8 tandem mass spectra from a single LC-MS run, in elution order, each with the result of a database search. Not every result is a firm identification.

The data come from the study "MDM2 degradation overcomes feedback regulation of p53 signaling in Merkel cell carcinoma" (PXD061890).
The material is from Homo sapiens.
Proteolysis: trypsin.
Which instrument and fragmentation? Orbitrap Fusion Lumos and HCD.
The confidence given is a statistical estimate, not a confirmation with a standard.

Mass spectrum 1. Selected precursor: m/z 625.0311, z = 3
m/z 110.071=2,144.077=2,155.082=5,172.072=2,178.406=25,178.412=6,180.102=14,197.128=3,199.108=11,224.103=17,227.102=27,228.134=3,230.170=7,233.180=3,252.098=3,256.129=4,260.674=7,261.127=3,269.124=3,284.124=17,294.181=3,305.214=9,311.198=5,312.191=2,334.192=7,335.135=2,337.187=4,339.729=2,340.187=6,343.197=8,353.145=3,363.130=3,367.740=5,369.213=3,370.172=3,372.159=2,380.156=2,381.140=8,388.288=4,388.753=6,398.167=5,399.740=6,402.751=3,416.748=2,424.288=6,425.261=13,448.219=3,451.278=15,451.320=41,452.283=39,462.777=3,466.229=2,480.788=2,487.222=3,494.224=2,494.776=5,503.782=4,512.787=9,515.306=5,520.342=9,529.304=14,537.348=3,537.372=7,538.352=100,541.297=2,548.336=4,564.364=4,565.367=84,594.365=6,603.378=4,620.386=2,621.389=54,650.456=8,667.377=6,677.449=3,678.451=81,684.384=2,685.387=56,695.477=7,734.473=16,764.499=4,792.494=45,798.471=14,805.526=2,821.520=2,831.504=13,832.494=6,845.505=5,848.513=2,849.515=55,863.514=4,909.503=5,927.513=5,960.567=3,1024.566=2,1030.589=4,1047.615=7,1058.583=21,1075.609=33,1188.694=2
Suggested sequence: (tmtpro)-FLINGPEIM(ox)SK(tmtpro) [secure, 99%]
Calculated mass: 1872.0676 Da
Backbone bonds with an ion: 10 of 10
Protein's organism: Homo sapiens
Annotated peaks:
451.32  y1
538.35  y2
685.39  y3
343.20  y3(2+)
798.47  y4
399.74  y4(2+)
927.51  y5
1024.57  y6
512.79  y6(2+)
541.30  y7(2+)
452.28  b1
565.37  b2
678.45  b3
792.49  b4
849.52  b5
1075.61  b7
1188.69  b8
520.34  y2-18
260.67  y2-18(2+)
621.39  y3-64
667.38  y3-18
311.20  y3-64(2+)
334.19  y3-18(2+)
734.47  y4-64
367.74  y4-64(2+)
863.51  y5-64
909.50  y5-18
960.57  y6-64
480.79  y6-64(2+)
503.78  y6-18(2+)
831.50  b5-18
832.49  b5-17
1058.58  b7-17
424.29  a1
537.37  a2
650.46  a3
764.50  a4
821.52  a5
1047.62  a7
144.08  int. NG-28
155.08  int. GP
172.07  int. NG
199.11  int. PE-28
227.10  int. PE
228.13  int. IN
261.13  int. IM(ox)
269.12  int. NGP
284.12  int. GPE
340.19  int. PEI
398.17  int. NGPE
487.22  int. PEIM(ox)
305.21  whole tag

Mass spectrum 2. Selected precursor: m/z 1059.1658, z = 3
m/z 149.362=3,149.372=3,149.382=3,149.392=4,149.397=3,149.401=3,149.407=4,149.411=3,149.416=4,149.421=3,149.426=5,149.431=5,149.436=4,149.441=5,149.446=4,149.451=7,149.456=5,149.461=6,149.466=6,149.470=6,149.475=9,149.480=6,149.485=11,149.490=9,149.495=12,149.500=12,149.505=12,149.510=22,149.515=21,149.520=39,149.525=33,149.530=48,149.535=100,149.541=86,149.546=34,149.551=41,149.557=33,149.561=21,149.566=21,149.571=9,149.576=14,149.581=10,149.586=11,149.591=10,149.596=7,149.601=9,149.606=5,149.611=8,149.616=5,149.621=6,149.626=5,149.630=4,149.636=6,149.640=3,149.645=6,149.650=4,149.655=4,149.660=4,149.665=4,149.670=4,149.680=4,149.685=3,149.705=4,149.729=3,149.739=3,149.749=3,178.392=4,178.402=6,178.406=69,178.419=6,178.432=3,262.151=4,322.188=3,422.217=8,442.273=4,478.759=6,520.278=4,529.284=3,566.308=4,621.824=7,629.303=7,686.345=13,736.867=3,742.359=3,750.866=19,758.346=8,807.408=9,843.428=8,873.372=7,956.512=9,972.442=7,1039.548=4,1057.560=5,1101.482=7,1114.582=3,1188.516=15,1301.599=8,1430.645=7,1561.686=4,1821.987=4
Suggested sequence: (tmtpro)-HGNTELTGQEELMEISEVDEGFYSR with an M+1 precursor [secure, 99%]
Calculated mass: 3173.4784 Da
Backbone bonds with an ion: 18 of 24
Protein's organism: Homo sapiens
Annotated peaks:
262.15  y2
629.30  y5
758.35  y6
873.37  y7
972.44  y8
1101.48  y9
1188.52  y10
1301.60  y11
1430.65  y12
1561.69  y13
442.27  b1
843.43  b5
422.22  b5(2+)
956.51  b6
478.76  b6(2+)
1057.56  b7
529.28  b7(2+)
1114.58  b8
621.82  b9(2+)
686.35  b10(2+)
750.87  b11(2+)
807.41  b12(2+)
1039.55  b7-18
520.28  b7-18(2+)
742.36  b11-17(2+)

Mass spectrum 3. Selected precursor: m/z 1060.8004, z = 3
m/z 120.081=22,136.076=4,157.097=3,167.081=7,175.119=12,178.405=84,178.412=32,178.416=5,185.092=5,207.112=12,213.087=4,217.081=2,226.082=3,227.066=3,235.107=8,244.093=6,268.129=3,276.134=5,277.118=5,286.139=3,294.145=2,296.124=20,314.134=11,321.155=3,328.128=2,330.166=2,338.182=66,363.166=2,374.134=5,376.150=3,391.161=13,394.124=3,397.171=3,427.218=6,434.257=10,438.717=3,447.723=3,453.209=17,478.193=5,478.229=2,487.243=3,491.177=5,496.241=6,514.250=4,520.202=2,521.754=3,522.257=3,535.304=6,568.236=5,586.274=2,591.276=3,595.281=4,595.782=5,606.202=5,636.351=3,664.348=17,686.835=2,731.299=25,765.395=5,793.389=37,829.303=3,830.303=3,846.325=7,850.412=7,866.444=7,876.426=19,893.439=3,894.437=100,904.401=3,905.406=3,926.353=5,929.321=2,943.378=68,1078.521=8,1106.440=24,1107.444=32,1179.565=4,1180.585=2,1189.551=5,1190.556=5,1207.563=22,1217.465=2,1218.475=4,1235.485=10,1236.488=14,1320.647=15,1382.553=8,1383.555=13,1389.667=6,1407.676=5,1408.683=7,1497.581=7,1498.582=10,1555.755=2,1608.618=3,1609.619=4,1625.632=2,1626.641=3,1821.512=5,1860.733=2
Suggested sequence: (tmtpro)-ETEETPSELSFQDFEYPDYDDYR with an M+1 precursor [secure, 99%]
Calculated mass: 3178.3740 Da
Backbone bonds with an ion: 21 of 22
Protein's organism: Homo sapiens
Annotated peaks:
175.12  y1
338.18  y2
453.21  y3
568.24  y4
731.30  y5
846.33  y6
943.38  y7
1106.44  y8
1235.49  y9
1382.55  y10
1497.58  y11
1625.63  y12
434.26  b1
535.30  b2
664.35  b3
793.39  b4
894.44  b5
1078.52  b7
1207.56  b8
1320.65  b9
1407.68  b10
321.16  y2-17
829.30  y6-17
926.35  y7-17
1217.47  y9-18
1608.62  y12-17
876.43  b5-18
1189.55  b8-18
1389.67  b10-18
636.35  a3
765.40  a4
866.44  a5
1179.57  a8
157.10  int. PS-28
167.08  int. PS-18
185.09  int. PS
207.11  int. SF-28
213.09  int. PD
217.08  int. SE
235.11  int. SF
244.09  int. QD
268.13  int. TPS-18
276.13  int. FQ
277.12  int. FE
286.14  int. TPS
296.12  int. PSE-18
314.13  int. PSE
330.17  int. SEL
363.17  int. SFQ
376.15  int. YPD
391.16  int. FQD
394.12  int. DYD
427.22  int. PSEL
478.19  int. SFQD
491.18  int. PDYD
514.25  int. PSELS
520.20  int. QDFE
606.20  int. PDYDD
120.08  imm. F
136.08  imm. Y
830.30  y6-17+i
1107.44  y8+i
1190.56  b8-18+i
1218.48  y9-18+i
1236.49  y9+i
1383.56  y10+i
1408.68  b10+i
1498.58  y11+i
1609.62  y12-17+i
1626.64  y12+i

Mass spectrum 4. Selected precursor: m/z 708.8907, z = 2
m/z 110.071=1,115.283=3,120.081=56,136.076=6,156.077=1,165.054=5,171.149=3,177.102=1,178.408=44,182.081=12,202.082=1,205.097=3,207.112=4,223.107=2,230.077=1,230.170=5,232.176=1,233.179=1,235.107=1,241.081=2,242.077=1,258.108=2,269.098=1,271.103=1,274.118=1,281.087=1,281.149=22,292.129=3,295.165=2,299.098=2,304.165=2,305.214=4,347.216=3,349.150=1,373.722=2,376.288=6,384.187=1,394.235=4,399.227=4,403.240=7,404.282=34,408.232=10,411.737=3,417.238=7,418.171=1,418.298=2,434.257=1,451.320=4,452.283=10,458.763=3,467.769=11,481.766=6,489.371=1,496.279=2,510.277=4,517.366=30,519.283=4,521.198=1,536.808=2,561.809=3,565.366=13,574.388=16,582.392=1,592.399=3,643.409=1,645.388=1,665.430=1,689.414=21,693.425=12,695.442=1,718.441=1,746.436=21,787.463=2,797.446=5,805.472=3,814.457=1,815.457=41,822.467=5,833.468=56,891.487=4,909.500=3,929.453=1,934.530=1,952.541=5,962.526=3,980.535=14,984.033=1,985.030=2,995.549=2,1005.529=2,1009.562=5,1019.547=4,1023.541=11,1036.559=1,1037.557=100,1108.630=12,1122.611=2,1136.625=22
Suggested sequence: (tmtpro)-FLQESNVLY [probable, 95%]
Calculated mass: 1415.7621 Da
Backbone bonds with an ion: 8 of 8
Protein's organism: Homo sapiens
Annotated peaks:
182.08  y1
295.17  y2
394.24  y3
452.28  b1
565.37  b2
693.43  b3
822.47  b4
909.50  b5
1023.54  b6
1122.61  b7
891.49  b5-18
1005.53  b6-18
665.43  a3
995.55  a6
120.08  imm. F
136.08  imm. Y
305.21  whole tag

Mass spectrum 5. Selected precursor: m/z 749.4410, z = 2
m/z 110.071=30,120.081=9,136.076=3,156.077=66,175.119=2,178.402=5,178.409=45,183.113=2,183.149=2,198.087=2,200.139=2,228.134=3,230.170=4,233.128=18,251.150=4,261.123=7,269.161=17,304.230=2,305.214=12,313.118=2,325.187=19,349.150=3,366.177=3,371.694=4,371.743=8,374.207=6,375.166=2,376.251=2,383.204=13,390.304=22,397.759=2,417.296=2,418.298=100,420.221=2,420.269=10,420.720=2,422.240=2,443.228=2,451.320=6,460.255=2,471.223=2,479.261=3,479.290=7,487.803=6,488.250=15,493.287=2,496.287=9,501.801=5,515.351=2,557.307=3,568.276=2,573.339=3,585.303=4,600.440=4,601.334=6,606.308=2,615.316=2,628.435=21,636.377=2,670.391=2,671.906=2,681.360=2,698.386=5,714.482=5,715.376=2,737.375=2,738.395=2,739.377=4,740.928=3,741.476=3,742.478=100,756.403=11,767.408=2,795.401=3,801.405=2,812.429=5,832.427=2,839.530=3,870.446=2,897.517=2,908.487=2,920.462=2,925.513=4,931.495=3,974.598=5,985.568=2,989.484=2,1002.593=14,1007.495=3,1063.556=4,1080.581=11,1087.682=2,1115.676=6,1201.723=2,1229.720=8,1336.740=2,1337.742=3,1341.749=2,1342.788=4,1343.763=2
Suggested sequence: (tmtpro)-IPLNPYLNLH [secure, 99%]
Calculated mass: 1496.8676 Da
Backbone bonds with an ion: 9 of 9
Protein's organism: Homo sapiens
Annotated peaks:
156.08  y1
269.16  y2
383.20  y3
496.29  y4
756.40  y6
870.45  y7
1080.58  y9
418.30  b1
515.35  b2
628.44  b3
742.48  b4
839.53  b5
1002.59  b6
1115.68  b7
1229.72  b8
251.15  y2-18
366.18  y3-17
479.26  y4-17
739.38  y6-17
1063.56  y9-17
985.57  b6-17
390.30  a1
600.44  a3
714.48  a4
974.60  a6
1087.68  a7
1201.72  a8
740.93  prec-17(2+)
200.14  int. LN-28
228.13  int. LN
233.13  int. PY-28
261.12  int. PY
325.19  int. PLN
374.21  int. PYL
375.17  int. NPY
422.24  int. PLNP
488.25  int. LNPY
585.30  int. PLNPY
601.33  int. PYLNL
698.39  int. PLNPYL
110.07  imm. H
136.08  imm. Y
305.21  whole tag

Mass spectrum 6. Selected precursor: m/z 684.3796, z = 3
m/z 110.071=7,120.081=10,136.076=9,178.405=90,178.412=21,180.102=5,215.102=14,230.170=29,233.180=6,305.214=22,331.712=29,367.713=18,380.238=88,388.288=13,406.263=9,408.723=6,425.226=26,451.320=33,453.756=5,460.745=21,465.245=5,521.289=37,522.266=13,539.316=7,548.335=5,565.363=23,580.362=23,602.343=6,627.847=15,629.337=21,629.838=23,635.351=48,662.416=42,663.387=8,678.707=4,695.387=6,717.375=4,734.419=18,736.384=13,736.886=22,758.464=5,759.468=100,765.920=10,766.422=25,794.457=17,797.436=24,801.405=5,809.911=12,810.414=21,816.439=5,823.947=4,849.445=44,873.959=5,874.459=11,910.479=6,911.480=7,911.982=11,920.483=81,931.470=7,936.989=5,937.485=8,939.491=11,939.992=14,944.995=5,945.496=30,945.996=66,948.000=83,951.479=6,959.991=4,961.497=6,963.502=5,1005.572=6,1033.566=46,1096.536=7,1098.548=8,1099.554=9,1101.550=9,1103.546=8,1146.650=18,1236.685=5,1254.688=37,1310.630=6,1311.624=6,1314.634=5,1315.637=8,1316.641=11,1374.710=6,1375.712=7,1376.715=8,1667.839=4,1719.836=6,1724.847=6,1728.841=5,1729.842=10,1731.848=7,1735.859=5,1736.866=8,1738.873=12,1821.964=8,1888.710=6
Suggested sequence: (tmtpro)-TDYIPLLDVDEK(tmtpro) + a sodium ion in place of a proton (+21.982 Da) (site open) [uncertain, 40%]
Annotated peaks:
451.32  y1
580.36  y2
717.38  y3
816.44  y4
408.72  y4(2+)
931.47  y5
1254.69  y8
627.85  y8(2+)
765.92  y10(2+)
406.26  b1
521.29  b2
797.44  b4
1236.69  y8-18
678.71  prec-17(3+)
136.08  imm. Y
305.21  whole tag

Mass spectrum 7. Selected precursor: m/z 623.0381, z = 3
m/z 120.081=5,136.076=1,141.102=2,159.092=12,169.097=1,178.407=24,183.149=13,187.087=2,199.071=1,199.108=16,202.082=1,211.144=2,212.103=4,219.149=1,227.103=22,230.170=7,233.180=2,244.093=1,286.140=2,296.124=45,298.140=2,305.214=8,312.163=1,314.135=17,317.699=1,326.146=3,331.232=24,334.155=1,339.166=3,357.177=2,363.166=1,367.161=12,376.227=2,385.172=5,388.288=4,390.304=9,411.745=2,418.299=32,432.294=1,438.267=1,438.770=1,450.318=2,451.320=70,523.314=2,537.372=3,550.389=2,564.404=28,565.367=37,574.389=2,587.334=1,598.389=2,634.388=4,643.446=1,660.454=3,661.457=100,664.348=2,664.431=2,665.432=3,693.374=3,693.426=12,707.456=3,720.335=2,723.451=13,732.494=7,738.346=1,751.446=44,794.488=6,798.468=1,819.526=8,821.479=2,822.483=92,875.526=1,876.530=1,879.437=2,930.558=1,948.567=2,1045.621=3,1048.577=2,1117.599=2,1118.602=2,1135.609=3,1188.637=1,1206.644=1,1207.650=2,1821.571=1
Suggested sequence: (tmtpro)-IFWAPESAPLK(tmtpro) [secure, 99%]
Calculated mass: 1866.0901 Da
Backbone bonds with an ion: 10 of 10
Annotated peaks:
451.32  y1
564.40  y2
661.46  y3
331.23  y3(2+)
732.49  y4
819.53  y5
948.57  y6
1045.62  y7
523.31  y7(2+)
418.30  b1
565.37  b2
751.45  b3
822.48  b4
1048.58  b6
1135.61  b7
1206.64  b8
643.45  y3-18
930.56  y6-18
1117.60  b7-18
1188.64  b8-18
390.30  a1
537.37  a2
723.45  a3
794.49  a4
141.10  int. AP-28
169.10  int. AP
183.15  int. PL-28
199.11  int. PE-28
211.14  int. PL
227.10  int. PE
296.12  int. PES-18
298.14  int. APE
314.14  int. PES
334.16  int. FW
385.17  int. APES
120.08  imm. F
159.09  imm. W
305.21  whole tag
1118.60  b7-18+i

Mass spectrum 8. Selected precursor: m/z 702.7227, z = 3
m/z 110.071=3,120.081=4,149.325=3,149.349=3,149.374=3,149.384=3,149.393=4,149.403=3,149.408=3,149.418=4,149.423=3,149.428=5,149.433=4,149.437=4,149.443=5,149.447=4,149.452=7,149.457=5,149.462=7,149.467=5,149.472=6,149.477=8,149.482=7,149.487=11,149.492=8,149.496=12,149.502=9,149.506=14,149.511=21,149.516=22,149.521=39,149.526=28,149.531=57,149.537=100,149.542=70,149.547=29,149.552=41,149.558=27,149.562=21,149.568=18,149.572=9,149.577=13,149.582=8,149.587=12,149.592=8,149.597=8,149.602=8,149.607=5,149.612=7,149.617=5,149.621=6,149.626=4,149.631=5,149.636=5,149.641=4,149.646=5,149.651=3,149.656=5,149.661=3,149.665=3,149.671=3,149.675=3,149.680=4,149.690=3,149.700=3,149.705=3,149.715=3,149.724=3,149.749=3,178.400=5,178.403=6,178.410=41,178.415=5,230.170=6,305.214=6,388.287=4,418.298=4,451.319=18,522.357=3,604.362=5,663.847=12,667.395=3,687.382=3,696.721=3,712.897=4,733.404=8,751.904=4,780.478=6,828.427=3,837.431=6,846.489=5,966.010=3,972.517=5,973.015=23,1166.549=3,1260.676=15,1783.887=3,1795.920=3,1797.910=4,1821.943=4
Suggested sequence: (tmtpro)-GLEEIPVFDISEK(tmtpro) with a sodium ion in place of a proton (+21.982 Da) (unlocalised) [outside chance, 30%]
Annotated peaks:
451.32  y1
667.40  y3
780.48  y4
1260.68  y8
687.38  y9(2+)
751.90  y10(2+)
604.36  b3
733.40  b4
846.49  b5
696.72  prec-18(3+)
120.08  imm. F
305.21  whole tag